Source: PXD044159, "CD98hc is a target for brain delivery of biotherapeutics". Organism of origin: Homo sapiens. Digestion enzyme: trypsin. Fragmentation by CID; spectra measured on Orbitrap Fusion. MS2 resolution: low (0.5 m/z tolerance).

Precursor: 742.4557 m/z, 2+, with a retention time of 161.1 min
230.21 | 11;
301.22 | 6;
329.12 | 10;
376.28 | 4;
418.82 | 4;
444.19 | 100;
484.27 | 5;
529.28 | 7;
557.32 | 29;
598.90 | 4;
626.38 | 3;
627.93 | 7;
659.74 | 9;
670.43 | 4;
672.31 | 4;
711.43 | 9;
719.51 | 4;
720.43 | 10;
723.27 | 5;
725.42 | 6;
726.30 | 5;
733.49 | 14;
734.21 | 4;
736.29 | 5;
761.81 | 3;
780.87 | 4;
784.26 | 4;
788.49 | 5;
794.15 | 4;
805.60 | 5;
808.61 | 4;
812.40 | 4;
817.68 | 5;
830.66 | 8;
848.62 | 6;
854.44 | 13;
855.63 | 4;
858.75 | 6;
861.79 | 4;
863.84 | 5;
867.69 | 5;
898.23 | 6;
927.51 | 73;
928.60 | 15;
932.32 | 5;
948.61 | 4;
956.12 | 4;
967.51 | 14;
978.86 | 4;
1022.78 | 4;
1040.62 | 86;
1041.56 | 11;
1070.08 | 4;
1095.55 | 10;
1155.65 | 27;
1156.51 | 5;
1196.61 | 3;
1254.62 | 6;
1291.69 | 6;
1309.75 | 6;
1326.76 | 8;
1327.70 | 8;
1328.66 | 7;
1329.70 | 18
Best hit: (tmt)-VDIPSLIQTIR [confident]
Mods: a TMT 6/10/11-plex tag on the N-terminus
Molecular formula: C64[13C]4H119N16[15N]O19
Matched intensity: 66%
Backbone bonds with an ion: 8 of 10
Precursor neutral mass: 1482.897 Da
Residues whose order the peaks leave open: P4-L6
Peaks accounted for:
230.21 | 11 = unassigned;
301.22 | 6 = a1;
329.12 | 10 = b1;
376.28 | 4 = unassigned;
418.82 | 4 = unassigned;
444.19 | 100 = b2;
484.27 | 5 = unassigned;
529.28 | 7 = a3;
557.32 | 29 = b3;
598.90 | 4 = unassigned;
626.38 | 3 = a4;
627.93 | 7 = unassigned;
659.74 | 9 = unassigned;
670.43 | 4 = unassigned;
672.31 | 4 = unassigned;
711.43 | 9 = unassigned;
719.51 | 4 = unassigned;
720.43 | 10 = unassigned;
723.27 | 5 = b5-H2O;
725.42 | 6 = y6-H2O;
726.30 | 5 = unassigned;
733.49 | 14 = precursor-H2O²⁺;
734.21 | 4 = unassigned;
736.29 | 5 = unassigned;
761.81 | 3 = unassigned;
780.87 | 4 = unassigned;
784.26 | 4 = unassigned;
788.49 | 5 = unassigned;
794.15 | 4 = unassigned;
805.60 | 5 = unassigned;
808.61 | 4 = unassigned;
812.40 | 4 = y7-H2O;
817.68 | 5 = unassigned;
830.66 | 8 = unassigned;
848.62 | 6 = unassigned;
854.44 | 13 = b6;
855.63 | 4 = b6 isotope;
858.75 | 6 = unassigned;
861.79 | 4 = unassigned;
863.84 | 5 = unassigned;
867.69 | 5 = unassigned;
898.23 | 6 = unassigned;
927.51 | 73 = y8;
928.60 | 15 = y8 isotope;
932.32 | 5 = unassigned;
948.61 | 4 = unassigned;
956.12 | 4 = unassigned;
967.51 | 14 = b7;
978.86 | 4 = unassigned;
1022.78 | 4 = unassigned;
1040.62 | 86 = y9;
1041.56 | 11 = y9 isotope;
1070.08 | 4 = unassigned;
1095.55 | 10 = b8;
1155.65 | 27 = y10;
1156.51 | 5 = y10 isotope;
1196.61 | 3 = b9;
1254.62 | 6 = unassigned;
1291.69 | 6 = b10-H2O;
1309.75 | 6 = b10;
1326.76 | 8 = unassigned;
1327.70 | 8 = unassigned;
1328.66 | 7 = unassigned;
1329.70 | 18 = unassigned